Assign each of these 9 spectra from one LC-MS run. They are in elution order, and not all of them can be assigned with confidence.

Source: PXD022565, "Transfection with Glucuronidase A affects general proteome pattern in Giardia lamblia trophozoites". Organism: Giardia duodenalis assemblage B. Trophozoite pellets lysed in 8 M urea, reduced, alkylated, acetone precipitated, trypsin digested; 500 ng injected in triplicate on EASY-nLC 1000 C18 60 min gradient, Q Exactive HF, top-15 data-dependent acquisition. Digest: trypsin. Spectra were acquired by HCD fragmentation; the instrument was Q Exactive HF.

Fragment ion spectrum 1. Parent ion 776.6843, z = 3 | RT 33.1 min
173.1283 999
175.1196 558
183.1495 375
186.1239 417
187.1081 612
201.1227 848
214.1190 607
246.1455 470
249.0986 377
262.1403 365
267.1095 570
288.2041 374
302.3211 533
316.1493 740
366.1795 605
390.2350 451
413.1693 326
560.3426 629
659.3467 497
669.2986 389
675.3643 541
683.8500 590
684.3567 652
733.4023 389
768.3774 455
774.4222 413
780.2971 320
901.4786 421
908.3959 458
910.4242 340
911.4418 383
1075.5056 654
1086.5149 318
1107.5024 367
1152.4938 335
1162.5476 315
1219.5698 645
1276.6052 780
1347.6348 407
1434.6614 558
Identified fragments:
ion	m/z
y2 +DK	262.1403
y3 +K	390.2350
y5 +GL	560.3426
y6 +D	675.3643
y7 +V	774.4222
y10 +GED	1075.5056
y11 +S	1162.5476
y12 +G	1219.5698
y13 +G	1276.6052
y14 +A	1347.6348
y15 +S	1434.6614
y22^2	1107.5024
b2 +LS	201.1227
b3 +D	316.1493
b7	780.2971
y3-NH3^2	187.1081
a2	173.1283
Interpretation: LSDMEGM[Oxidation]LSAGGSGEDVDGLKDK at M+1
Posterior probability: 60%
Runners-up: LSDM[Oxidation]EGMLSAGGSGEDVDGLKDK at M+1 40%
The site of the modification is ambiguous.

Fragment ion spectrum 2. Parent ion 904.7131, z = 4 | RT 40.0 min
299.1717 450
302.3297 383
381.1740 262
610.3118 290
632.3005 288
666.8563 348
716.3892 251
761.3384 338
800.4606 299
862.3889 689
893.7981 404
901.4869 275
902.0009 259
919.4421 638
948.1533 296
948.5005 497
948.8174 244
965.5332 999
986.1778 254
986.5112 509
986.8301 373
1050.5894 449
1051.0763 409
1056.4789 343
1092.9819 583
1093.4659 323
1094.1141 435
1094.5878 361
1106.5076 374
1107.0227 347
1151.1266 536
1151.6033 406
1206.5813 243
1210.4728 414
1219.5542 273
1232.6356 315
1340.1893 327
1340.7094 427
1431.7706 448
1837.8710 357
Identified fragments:
ion	m/z
y8	800.4606
y19^2	965.5332
y21^2 +GL	1050.5894
y22^2 +S	1094.1141
y23^2 +N	1151.1266
y24^2 +Y	1232.6356
y26^2 +SQ	1340.1893
y26^3	893.7981
y27^3 +Y	948.1533
y28^3 +N	986.1778
ALN internal	299.1717
y28^3 isotope	986.5112
Interpretation: SVSNSALNYSQYNSGLGASNRPPIHSIASPIAVSR at M+1
Posterior probability: 75%
Runners-up: SVSN[Deamidated]SALNYSQYNSGLGASNRPPIHSIASPIAVSR 5%; none of these 20%
The extra dalton could be deamidation or an isotope peak.

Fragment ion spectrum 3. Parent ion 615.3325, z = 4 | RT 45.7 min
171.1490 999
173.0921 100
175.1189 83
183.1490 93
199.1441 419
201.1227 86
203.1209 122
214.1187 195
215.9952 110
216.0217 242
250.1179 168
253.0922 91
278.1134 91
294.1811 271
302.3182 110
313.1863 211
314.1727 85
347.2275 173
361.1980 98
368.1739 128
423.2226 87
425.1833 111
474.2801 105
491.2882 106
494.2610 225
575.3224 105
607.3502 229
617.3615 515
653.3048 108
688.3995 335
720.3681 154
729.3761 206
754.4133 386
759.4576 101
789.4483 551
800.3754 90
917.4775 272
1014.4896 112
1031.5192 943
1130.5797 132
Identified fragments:
ion	m/z
y3 +TVK	347.2275
y6 +GNV	617.3615
y7 +A	688.3995
y8 +T	789.4483
b3 +VMH	368.1739
b6 +DLG	653.3048
b7 +F	800.3754
b13^2	729.3761
y10-H2O^2	491.2882
b13-H2O^2	720.3681
a2	203.1209
Interpretation: VMHDLGFTDKIISPLTAGNVTVK at M+2
Posterior probability: 90%
Runners-up: none
Molecular formula: C110H182N28O33S | Cleavages seen: 8 of 22

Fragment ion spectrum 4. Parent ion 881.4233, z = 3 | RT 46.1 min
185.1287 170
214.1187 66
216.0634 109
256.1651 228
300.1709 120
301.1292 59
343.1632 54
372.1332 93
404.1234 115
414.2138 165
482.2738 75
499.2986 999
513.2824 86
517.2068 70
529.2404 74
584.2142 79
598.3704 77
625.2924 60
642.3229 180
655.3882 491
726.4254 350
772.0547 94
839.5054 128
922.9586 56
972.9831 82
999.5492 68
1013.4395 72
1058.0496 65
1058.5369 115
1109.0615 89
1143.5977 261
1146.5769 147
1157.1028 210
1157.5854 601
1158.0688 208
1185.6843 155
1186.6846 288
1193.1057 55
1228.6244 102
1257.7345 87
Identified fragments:
ion	m/z
y4	499.2986
y5 +V	598.3704
y6 +G	655.3882
y7 +A	726.4254
y8 +L	839.5054
y9 +C[Carbamidomethyl]	999.5492
y11 +GS	1143.5977
b2 +IW	300.1709
b3 +N	414.2138
b4 +V	513.2824
b5 +E	642.3229
b8 +PC[Carbamidomethyl]N	1013.4395
y4-NH3	482.2738
b5-NH3	625.2924
LA internal	185.1287
NV internal	214.1187
WN internal	301.1292
NVE internal	343.1632
PC[Carbamidomethyl]N internal	372.1332
WNVE internal	529.2404
PC[Carbamidomethyl]NPD internal	584.2142
Interpretation: IWNVEPC[Carbamidomethyl]NPDSSVGSC[Carbamidomethyl]LAGVPLNR at M+1
Posterior probability: 99%
Runners-up: none
Molecular formula: C112H177N33O37S2 | Cleavages seen: 12 of 23 | Species: Giardia duodenalis

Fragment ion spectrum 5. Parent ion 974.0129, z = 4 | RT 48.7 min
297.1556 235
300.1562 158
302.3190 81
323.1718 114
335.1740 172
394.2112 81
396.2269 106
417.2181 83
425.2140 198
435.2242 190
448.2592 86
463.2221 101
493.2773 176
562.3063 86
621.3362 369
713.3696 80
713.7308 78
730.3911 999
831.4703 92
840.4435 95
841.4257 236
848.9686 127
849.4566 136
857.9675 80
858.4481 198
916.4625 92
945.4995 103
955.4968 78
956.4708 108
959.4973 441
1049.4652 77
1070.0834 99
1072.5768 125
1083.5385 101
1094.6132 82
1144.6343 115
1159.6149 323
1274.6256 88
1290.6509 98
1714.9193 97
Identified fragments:
ion	m/z
y3 +MGK	335.1740
y4 +L	448.2592
y5 +N	562.3063
y7 +PA	730.3911
y8 +Q	858.4481
y9 +T	959.4973
y10 +L	1072.5768
y11 +S	1159.6149
y12 +M	1290.6509
y32^2	1714.9193
b3 +ELG	300.1562
b4 +Y	463.2221
b9	955.4968
b10 +Q	1083.5385
y7-NH3	713.3696
y8-NH3	841.4257
a4	435.2242
PQA internal	297.1556
PPQ internal	323.1718
PPQA internal	394.2112
PQAV internal	396.2269
PAQQ internal	425.2140
PPQAV internal	493.2773
PPQAVQ internal	621.3362
Interpretation: ELGYPPQAVQPINKQELIGTPAQQMSLTQPANLMGK at M+2
Posterior probability: 85%
Runners-up: none of these 15%
Molecular formula: C171H280N46O53S2 | Cleavages seen: 13 of 35

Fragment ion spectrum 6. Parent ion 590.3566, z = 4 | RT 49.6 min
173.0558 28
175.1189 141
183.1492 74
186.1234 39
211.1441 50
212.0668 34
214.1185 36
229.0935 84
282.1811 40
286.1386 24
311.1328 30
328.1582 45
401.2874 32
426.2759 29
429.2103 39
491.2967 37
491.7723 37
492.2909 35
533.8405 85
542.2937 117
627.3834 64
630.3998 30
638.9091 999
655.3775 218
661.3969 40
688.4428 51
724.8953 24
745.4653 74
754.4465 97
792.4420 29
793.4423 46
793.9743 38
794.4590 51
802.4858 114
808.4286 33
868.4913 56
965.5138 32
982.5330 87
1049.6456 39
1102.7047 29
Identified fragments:
ion	m/z
y1 +R	175.1189
y3 +IL	401.2874
y5 +PE	627.3834
y9^2	533.8405
y11^2 +PL	638.9091
y11^3	426.2759
y12^2 +V	688.4428
y13^2 +N	745.4653
y14^2 +N	802.4858
b5	429.2103
b6 +I	542.2937
b7 +L	655.3775
b8 +V	754.4465
b9 +N	868.4913
b10 +N	982.5330
b10^2	491.7723
y9-NH3	1049.6456
y11-NH3^2	630.3998
y14-NH3^2	793.9743
b10-NH3	965.5138
GD internal	173.0558
PL-CO internal	183.1492
GK internal	186.1234
PL internal	211.1441
VN internal	214.1185
NN internal	229.0935
PLA internal	282.1811
GDI internal	286.1386
Interpretation: AGKGDILVNNVPLALVRPEILR at M+1
Posterior probability: 99%
Runners-up: none
Molecular formula: C106H185N31O29 | Cleavages seen: 11 of 21 | Species: Giardia duodenalis

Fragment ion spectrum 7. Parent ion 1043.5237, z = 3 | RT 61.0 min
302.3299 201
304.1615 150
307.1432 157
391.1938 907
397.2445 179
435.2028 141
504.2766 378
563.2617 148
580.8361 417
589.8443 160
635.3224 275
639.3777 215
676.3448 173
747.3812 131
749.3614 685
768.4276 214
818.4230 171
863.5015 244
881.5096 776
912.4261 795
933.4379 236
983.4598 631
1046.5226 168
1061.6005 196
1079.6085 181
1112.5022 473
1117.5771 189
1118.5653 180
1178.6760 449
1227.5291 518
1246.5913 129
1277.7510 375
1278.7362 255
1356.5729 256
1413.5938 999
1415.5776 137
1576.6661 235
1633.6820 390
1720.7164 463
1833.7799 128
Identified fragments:
ion	m/z
y2 +ER	304.1615
y3 +S	391.1938
y4 +L	504.2766
y5 +M	635.3224
y6 +N	749.3614
y7 +Y	912.4261
y8 +A	983.4598
y9 +E	1112.5022
y10 +D	1227.5291
y11 +E	1356.5729
y12 +G	1413.5938
y13 +Y	1576.6661
y14 +G	1633.6820
y15 +S	1720.7164
y16 +I	1833.7799
b8	768.4276
b9 +L	881.5096
b9-H2O	863.5015
Interpretation: LLGEGLQGLP[Oxidation]TVVISGYGEDEAYNMLSER at M+2
Posterior probability: 90%
Runners-up: none
Molecular formula: C136H216N34O48S | Cleavages seen: 17 of 28

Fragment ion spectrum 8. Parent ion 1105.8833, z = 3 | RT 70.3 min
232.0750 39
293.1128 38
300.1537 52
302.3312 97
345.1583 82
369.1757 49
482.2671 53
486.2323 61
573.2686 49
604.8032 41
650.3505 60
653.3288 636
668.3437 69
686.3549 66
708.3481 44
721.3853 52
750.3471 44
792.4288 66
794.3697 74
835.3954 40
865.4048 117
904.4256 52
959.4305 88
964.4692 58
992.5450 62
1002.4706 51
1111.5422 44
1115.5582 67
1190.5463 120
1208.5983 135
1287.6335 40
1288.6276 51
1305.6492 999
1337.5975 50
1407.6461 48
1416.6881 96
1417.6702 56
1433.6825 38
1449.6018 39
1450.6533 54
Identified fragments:
ion	m/z
y7	794.3697
y8 +A	865.4048
y9 +V	964.4692
y10 +F	1111.5422
y11 +P	1208.5983
y11^2	604.8032
y12 +P	1305.6492
y12^2	653.3288
b3 +ADI	300.1537
y12-H2O	1287.6335
y12-NH3	1288.6276
y13-NH3	1416.6881
y13-H2O^2	708.3481
C[Carbamidomethyl]A internal	232.0750
YE internal	293.1128
LC[Carbamidomethyl]A internal	345.1583
Interpretation: ADIW[Oxidation]SLGC[Carbamidomethyl]VIYELC[Carbamidomethyl]ALQPPFVASNMDSLK at M+2
Posterior probability: 50%
Runners-up: none of these 50%

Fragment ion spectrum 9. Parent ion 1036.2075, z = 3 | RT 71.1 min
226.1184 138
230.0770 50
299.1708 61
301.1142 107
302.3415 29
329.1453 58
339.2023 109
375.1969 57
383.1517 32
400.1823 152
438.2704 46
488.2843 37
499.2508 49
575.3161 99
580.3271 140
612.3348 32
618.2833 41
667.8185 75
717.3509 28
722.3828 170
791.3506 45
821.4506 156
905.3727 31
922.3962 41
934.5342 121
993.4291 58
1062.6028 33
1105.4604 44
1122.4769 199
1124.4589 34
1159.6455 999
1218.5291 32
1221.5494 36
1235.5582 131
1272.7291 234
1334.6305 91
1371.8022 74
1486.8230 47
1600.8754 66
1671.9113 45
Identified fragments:
ion	m/z
y3 +AER	375.1969
y4 +L	488.2843
y5 +S	575.3161
y6 +F	722.3828
y7 +V	821.4506
y8 +L	934.5342
y9 +Q	1062.6028
y10 +P	1159.6455
y10^2	580.3271
y11 +L	1272.7291
y12 +V	1371.8022
y13 +D	1486.8230
y14 +N	1600.8754
y15 +A	1671.9113
b3 +IAN	299.1708
b7	791.3506
b8 +M	922.3962
b9 +A	993.4291
b10 +E	1122.4769
b11 +L	1235.5582
b12 +V	1334.6305
b8-NH3	905.3727
b11-NH3	1218.5291
PQ internal	226.1184
ND internal	230.0770
AND internal	301.1142
NDV internal	329.1453
LPQ internal	339.2023
VAND internal	400.1823
VLPQ internal	438.2704
Interpretation: IANFSEEMAELVVANDVLPQLVFSLAER at M+2
Posterior probability: 99%
Runners-up: none
Molecular formula: C139H222N34O44S | Cleavages seen: 20 of 27 | Species: Giardia duodenalis